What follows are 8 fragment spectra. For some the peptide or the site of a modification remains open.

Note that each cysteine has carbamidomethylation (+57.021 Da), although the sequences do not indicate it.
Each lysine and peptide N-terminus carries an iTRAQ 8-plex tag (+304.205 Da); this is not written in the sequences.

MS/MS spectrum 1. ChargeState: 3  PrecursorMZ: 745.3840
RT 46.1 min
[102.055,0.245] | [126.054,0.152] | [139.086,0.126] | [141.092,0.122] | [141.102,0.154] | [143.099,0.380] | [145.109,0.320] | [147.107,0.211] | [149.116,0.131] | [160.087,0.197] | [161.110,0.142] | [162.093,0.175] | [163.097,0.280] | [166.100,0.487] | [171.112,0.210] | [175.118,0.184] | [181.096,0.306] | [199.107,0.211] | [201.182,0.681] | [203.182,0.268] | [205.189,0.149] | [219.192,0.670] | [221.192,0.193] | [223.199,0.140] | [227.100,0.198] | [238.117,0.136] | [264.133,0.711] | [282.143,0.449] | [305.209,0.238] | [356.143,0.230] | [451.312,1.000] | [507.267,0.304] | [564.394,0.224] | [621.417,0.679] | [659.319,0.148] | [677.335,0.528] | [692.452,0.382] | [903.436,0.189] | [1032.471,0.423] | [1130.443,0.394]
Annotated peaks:
imm E: 102.055
tag ion: 305.209
internal PEE: 356.143
y(1): 451.312
b(2): 507.267
y(2): 564.394
y(3): 621.417
b(4)-H3PO4: 677.335
y(4): 692.452
b(7)-H3PO4: 1032.471
b(7): 1130.443
Proposed sequence: SDST[Phospho]PEEPTTLAGIK
Confidence in the match: favoured
Lower-ranked matches: SDS[Phospho]TPEEPTTLAGIK (outside chance)

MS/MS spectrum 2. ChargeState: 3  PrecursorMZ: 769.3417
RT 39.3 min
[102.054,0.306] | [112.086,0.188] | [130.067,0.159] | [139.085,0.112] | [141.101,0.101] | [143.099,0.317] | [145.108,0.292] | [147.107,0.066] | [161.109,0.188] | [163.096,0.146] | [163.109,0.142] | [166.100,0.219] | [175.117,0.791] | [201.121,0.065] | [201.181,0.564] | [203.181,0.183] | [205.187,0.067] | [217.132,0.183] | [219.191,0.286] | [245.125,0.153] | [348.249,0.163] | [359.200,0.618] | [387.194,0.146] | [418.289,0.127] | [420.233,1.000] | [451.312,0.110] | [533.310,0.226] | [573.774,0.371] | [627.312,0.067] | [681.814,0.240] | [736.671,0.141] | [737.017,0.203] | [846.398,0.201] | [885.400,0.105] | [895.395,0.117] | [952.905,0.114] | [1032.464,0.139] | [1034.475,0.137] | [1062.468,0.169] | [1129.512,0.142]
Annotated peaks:
imm E: 102.054
imm R-NH3: 112.086
y(1): 175.117
y(2)-NH3: 245.125
y(3): 359.200
y(6)²⁺: 387.194
b(1): 420.233
y(9)²⁺: 573.774
y(5)-NH3: 627.312
y(11)²⁺: 681.814
prec-H3PO4³⁺: 736.671
b(5)-H3PO4: 846.398
y(7)-NH3: 885.400
y(8)-NH3: 1032.464
y(9)-NH3: 1129.512
Proposed sequence: DLES[Phospho]DSEPFEEREPSR
Confidence in the match: probable
Lower-ranked matches: nothing close

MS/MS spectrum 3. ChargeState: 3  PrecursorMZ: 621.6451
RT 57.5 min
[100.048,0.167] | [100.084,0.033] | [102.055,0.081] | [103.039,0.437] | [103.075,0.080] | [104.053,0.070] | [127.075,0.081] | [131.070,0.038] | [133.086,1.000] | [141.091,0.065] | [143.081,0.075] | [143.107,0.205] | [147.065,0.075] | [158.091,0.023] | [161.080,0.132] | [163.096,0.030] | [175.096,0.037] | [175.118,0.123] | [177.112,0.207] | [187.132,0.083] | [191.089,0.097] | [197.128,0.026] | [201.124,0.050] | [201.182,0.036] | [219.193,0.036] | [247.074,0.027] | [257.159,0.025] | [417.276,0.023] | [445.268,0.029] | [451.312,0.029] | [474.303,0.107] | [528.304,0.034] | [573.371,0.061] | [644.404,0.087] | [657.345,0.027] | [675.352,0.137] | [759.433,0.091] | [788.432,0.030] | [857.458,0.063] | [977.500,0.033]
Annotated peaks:
imm E: 102.055
imm M: 104.053
y(1)-NH3: 158.091
y(1): 175.118
y(2)-NH3: 257.159
b(2)-H2O: 445.268
y(4): 474.303
y(5): 573.371
y(6): 644.404
b(4)-H3PO4: 675.352
y(7): 759.433
b(5)-H3PO4: 788.432
y(9): 977.500
Proposed sequence: SAT[Phospho]EISMDAVSLVR
Confidence in the match: uncertain
Lower-ranked matches: S[Phospho]ATEISMDAVSLVR (uncertain)

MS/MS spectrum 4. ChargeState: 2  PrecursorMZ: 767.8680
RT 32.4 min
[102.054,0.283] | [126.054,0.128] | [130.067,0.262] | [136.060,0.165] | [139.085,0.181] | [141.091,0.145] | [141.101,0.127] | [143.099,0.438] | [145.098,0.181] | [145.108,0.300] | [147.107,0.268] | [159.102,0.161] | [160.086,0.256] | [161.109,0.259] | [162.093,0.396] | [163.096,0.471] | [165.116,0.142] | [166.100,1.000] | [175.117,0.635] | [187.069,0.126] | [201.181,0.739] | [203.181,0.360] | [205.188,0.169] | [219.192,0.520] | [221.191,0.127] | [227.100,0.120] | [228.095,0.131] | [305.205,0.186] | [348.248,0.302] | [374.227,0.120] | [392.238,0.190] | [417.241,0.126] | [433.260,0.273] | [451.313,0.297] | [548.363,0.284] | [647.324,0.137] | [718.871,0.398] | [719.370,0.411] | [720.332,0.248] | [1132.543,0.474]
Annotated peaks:
imm E: 102.054
y(1): 175.117
b(1): 392.238
y(3): 417.241
y(5): 647.324
prec-H3PO4²⁺: 718.871
prec-H3PO4²⁺ isotope: 719.370
Proposed sequence: SSIS[Phospho]ETELER
Confidence in the match: uncertain
Lower-ranked matches: SS[Phospho]ISETELER (outside chance); S[Phospho]SISETELER (outside chance)

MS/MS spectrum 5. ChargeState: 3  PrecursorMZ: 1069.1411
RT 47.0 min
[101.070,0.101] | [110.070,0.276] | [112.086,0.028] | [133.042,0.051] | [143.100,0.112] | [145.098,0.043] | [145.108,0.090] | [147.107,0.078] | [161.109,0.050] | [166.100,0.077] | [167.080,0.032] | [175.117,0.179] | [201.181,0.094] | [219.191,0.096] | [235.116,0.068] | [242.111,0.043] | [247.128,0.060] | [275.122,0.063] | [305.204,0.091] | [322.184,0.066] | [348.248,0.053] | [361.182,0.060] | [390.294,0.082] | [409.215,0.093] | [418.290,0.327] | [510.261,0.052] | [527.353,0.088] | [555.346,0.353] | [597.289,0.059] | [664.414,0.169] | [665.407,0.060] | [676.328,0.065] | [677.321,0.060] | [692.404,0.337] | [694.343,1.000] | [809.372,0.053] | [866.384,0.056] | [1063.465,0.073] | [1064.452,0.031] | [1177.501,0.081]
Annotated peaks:
imm Q: 101.070
imm H: 110.070
imm R-NH3: 112.086
imm C(cam): 133.042
y(1): 175.117
internal HP: 235.116
internal PSG: 242.111
internal HH-CO: 247.128
internal HH: 275.122
y(2): 322.184
a(1): 390.294
y(3): 409.215
b(1): 418.290
y(4): 510.261
a(2): 527.353
b(2): 555.346
y(5): 597.289
a(3): 664.414
y(6)-H2O: 676.328
y(6)-NH3: 677.321
b(3): 692.404
y(6): 694.343
y(7): 809.372
y(8): 866.384
prec-NH3³⁺: 1063.465
y(11)-H3PO4: 1177.501
Proposed sequence: IHHPSGFAQFTDCQNS[Phospho]QGDPSTSFR
Confidence in the match: probable
Lower-ranked matches: nothing close

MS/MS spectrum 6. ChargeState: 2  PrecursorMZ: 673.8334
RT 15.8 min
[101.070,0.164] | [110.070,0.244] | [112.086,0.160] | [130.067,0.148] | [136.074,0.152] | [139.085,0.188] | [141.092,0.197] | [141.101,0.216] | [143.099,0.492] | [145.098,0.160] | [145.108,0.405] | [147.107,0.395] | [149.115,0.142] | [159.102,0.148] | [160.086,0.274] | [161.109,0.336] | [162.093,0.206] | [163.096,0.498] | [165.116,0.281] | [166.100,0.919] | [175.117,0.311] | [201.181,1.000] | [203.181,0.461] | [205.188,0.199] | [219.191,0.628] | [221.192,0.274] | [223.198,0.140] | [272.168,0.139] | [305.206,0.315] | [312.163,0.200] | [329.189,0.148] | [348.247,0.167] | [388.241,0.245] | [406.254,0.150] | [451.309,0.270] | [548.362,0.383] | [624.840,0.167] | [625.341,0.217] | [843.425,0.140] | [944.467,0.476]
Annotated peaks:
imm R-NH3: 112.086
y(1): 175.117
y(2): 272.168
y(3)-NH3: 312.163
y(3): 329.189
b(1): 406.254
prec-H3PO4²⁺: 624.840
prec-H3PO4²⁺ isotope: 625.341
y(9)-H3PO4: 843.425
Proposed sequence: TASS[Phospho]SSIGPR
Confidence in the match: outside chance
Lower-ranked matches: TAS[Phospho]SSSIGPR (outside chance); TASSS[Phospho]SIGPR (outside chance); TASSSS[Phospho]IGPR (outside chance)

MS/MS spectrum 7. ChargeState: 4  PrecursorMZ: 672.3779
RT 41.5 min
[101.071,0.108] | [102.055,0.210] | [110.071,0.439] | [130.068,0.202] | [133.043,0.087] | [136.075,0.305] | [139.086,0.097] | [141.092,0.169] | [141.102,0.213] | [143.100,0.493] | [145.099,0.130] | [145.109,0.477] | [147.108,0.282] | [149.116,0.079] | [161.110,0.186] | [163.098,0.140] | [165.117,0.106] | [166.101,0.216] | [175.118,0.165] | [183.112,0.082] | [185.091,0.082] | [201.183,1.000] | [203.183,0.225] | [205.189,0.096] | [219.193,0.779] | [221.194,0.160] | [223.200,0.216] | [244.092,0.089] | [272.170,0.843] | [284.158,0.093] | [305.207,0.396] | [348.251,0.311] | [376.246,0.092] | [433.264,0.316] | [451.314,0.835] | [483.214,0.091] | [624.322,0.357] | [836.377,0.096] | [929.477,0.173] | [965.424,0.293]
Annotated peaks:
imm Q: 101.071
imm E: 102.055
imm C(cam): 133.043
b(1): 433.264
y(1): 451.314
b(4): 836.377
b(5): 965.424
Proposed sequence: QECNEVLALDKNNVK
Confidence in the match: probable
Lower-ranked matches: nothing close

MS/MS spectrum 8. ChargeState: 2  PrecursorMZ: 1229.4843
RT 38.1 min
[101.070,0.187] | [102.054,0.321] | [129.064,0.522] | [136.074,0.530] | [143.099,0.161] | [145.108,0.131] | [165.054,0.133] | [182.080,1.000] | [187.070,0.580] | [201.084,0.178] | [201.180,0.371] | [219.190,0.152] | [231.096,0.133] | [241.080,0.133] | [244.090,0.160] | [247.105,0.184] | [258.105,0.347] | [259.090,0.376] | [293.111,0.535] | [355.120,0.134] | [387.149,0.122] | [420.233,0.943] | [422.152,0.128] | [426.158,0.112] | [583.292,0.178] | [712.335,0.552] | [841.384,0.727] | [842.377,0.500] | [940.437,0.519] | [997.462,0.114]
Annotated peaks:
internal GA-CO: 101.070
imm E: 102.054
internal GA: 129.064
imm Y: 136.074
y(1): 182.080
internal GE: 187.070
internal AE: 201.084
internal EE-CO: 231.096
internal EE-H2O: 241.080
internal GEG: 244.090
internal EGA: 258.105
internal EE: 259.090
y(2)-H2O: 293.111
internal EGAE: 387.149
b(1): 420.233
y(3)-H2O: 422.152
b(2): 583.292
b(3): 712.335
b(4): 841.384
b(5): 940.437
b(6): 997.462
Proposed sequence: DYEEVGM[Oxidation]DSGDGEGEGAEEY
Confidence in the match: probable
Lower-ranked matches: nothing close

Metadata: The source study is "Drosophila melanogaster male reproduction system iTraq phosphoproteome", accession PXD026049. Taxon: Drosophila melanogaster. Recorded for this sample: material: male reproductive system (testis, accessory gland, ejaculatory duct, ejaculatory bulb); extract: TiO2 phosphopeptide enrichment; mixed conditions: Wolbachia wMel-infected and uninfected males, 3 replicates each. Digestion enzyme: trypsin. Mass spectrometer: Q Exactive HF. Fragmentation method: HCD.